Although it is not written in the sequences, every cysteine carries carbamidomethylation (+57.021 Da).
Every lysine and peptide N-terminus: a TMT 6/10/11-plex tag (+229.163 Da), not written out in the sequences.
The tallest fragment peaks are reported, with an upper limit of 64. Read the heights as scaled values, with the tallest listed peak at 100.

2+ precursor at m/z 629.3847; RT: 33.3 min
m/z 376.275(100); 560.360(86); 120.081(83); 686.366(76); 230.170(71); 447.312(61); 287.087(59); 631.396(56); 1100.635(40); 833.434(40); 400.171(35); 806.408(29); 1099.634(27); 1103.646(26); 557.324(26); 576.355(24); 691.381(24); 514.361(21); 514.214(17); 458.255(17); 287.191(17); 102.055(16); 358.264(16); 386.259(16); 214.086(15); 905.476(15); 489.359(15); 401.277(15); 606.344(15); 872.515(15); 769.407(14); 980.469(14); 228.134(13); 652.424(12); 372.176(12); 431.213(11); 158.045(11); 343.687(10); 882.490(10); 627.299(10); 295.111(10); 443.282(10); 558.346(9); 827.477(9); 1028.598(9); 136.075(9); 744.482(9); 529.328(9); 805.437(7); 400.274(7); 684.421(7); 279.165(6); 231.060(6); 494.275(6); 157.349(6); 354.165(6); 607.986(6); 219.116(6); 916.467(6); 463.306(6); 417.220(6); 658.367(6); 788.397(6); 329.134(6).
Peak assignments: 376.275 -> y1; 489.359 -> y2; 652.424 -> y3; 287.191 -> b1; 386.259 -> b2; 443.282 -> b3; 606.344 -> b4; 769.407 -> b5; 882.490 -> b6; 358.264 -> a2; 136.075 -> immonium Y; 230.170 -> cleaved tag
Matches: {"GVGYYIK": "99%"}
Monoisotopic mass: 1256.7535 Da | Precursor neutral mass: 1256.755 Da | Residues the ladder does not order: none
Apparently also in the isolation window: NNVEFM[Oxidation]VDDEAK, 3+, precursor 628.99. Ions: 447.312 -> y2; 458.255 -> b2; 557.324 -> b3; 576.355 -> y3; 686.366 -> b4; 691.381 -> y4; 806.408 -> y5; 833.434 -> b5; 905.476 -> y6; 980.469 -> b6

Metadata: In terms of species, the sample is from Oceanidesulfovibrio marinus. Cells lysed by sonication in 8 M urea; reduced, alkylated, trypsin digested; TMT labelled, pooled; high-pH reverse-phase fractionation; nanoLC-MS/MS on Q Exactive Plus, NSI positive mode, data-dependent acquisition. Conditions of this sample: run type: fraction series; strain: CS1; material: cells. The digest was prepared with trypsin. Setup: Q Exactive Plus, HCD.